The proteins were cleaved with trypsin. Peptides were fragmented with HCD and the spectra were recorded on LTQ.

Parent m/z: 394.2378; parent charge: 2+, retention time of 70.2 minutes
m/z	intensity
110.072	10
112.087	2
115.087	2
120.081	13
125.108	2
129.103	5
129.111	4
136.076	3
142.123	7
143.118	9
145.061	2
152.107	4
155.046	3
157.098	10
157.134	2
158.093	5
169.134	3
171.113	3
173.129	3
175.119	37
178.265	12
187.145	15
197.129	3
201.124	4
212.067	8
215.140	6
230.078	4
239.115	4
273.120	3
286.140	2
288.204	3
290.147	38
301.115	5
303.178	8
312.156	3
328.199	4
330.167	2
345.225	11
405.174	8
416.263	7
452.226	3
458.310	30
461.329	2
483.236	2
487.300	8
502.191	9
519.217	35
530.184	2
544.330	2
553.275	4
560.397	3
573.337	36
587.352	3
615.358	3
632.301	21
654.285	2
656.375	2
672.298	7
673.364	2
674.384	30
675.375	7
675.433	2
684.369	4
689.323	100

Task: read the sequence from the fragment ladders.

The uncharged mass of the precursor at m/z 394.2378 (2+) is 786.461 Da.

y ladder, starting at 19.018 for water plus a proton, read from the C-terminus:
y1 175.119: +156.101 = R
y2 288.204: +113.085 = L/I
y3 345.225: +57.021 = G
y4 458.310: +113.085 = L/I
y5 573.337: +115.027 = D
y6 674.384: +101.047 = T
Step from the last y ion to MH+: 113.08 = L/I

b ions: N-terminus first, starting mass one proton (1.007):
b2 215.140: +214.133 = perhaps L/I + T (order unknown)
b3 330.167: +115.027 = D

LTDLGIR, calculated mass 786.460 Da, is the peptide that was matched. Note that the steps do not separate L from I.

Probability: 99%
Ions assigned:
| m/z | ion |
|---|---|
| 175.119 | y1 +R |
| 288.204 | y2 +I |
| 345.225 | y3 +G |
| 458.310 | y4 +L |
| 573.337 | y5 +D |
| 674.384 | y6 +T |
| 215.140 | b2 +LT |
| 330.167 | b3 +D |
| 158.093 | y1-NH3 |
| 328.199 | y3-NH3 |
| 656.375 | y6-H2O |
| 197.129 | b2-H2O |
| 312.156 | b3-H2O |
| 187.145 | a2 |
| 286.140 | internal-DLG |
| 112.087 | imm(R-NH3) |